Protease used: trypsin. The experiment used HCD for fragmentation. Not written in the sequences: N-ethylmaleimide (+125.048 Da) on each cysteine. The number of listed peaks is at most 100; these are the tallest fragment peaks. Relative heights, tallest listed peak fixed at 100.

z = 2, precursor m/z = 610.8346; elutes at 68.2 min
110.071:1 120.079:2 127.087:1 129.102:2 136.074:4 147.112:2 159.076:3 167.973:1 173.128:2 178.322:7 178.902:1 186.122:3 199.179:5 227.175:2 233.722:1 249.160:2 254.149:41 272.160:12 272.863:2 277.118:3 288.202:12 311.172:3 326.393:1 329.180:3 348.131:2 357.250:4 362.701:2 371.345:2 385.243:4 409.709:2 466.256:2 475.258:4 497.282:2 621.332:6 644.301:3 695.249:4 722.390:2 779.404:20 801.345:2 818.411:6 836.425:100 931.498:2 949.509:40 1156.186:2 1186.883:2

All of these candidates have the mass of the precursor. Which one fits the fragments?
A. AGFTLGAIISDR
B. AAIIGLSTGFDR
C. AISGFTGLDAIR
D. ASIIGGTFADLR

The answer is D, ASIIGGTFADLR.

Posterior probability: 99%
Fragment matches: 288.202 [y2] | 621.332 [y5] | 779.404 [y7] | 836.425 [y8] | 949.509 [y9] | 475.258 [y9²⁺] | 159.076 [b2] | 272.160 [b3] | 385.243 [b4] | 818.411 [y8-H2O] | 409.709 [y8-H2O²⁺] | 931.498 [y9-H2O] | 466.256 [y9-H2O²⁺] | 254.149 [b3-H2O] | 357.250 [a4] | 199.179 [internal II-CO] | 227.175 [internal II] | 329.180 [internal IGGT] | 120.079 [immonium F]